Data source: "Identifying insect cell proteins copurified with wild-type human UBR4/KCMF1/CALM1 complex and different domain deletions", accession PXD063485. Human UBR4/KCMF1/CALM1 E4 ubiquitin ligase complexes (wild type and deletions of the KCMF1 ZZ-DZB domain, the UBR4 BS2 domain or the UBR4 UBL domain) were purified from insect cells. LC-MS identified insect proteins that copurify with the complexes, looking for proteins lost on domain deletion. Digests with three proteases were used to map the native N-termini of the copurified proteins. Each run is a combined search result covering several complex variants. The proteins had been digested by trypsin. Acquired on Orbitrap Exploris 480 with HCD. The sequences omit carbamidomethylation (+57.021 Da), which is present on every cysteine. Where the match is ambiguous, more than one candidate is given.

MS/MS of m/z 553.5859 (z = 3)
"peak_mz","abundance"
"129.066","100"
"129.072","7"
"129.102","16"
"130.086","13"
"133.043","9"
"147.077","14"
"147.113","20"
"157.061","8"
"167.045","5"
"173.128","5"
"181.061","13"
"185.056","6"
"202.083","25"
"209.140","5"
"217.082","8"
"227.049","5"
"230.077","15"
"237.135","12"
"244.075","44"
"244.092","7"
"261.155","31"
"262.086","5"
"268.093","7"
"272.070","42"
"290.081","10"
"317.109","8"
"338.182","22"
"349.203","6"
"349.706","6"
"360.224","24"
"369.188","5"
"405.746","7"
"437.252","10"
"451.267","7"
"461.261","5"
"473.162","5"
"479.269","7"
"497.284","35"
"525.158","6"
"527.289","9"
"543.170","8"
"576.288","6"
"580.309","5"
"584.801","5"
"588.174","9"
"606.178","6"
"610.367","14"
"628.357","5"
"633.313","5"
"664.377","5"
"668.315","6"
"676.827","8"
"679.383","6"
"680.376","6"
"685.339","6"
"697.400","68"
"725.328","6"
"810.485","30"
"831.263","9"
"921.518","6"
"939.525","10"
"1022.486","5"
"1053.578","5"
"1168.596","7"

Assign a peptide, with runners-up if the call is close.
ECSNDNELSLHVNK
ID confidence: near certain, 99%

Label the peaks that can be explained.
y1-H2O = 129.102; y1-NH3 = 130.086; immonium C(cam) = 133.043; y1 = 147.113; int. SN = 202.083; int. HV-CO = 209.140; int. ND = 230.077; int. HV = 237.135; int. NE = 244.092; y2 = 261.155; a2 = 262.086; b2-H2O = 272.070; b2 = 290.081; int. SND = 317.109; int. SLH = 338.182; y6(2+) = 349.203; y3 = 360.224; y7(2+) = 405.746; int. SLHV = 437.252; int. LSLH = 451.267; y8-H2O(2+) = 461.261; int. NDNE = 473.162; y4-H2O = 479.269; y4 = 497.284; y9(2+) = 527.289; y10-NH3(2+) = 576.288; y10(2+) = 584.801; b5-H2O = 588.174; b5 = 606.178; y5 = 610.367; y11-NH3(2+) = 633.313; y12-NH3(2+) = 676.827; y6-H2O = 679.383; y6-NH3 = 680.376; y12(2+) = 685.339; y6 = 697.400; y7 = 810.485; b7-H2O = 831.263; y8-H2O = 921.518; y8 = 939.525; y9 = 1053.578; y10 = 1168.596

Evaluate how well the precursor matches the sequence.
The calculated m/z is 553.5861, so the error is -0.4 ppm.

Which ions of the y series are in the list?
y1, y2, y3, y4, y5, y6, y7, y8, y9, y10 and y12.

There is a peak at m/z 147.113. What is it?
The identity of the m/z 147.113 peak is y1: the last residue (K), charge 1+.

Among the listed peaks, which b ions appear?
b2 and b5.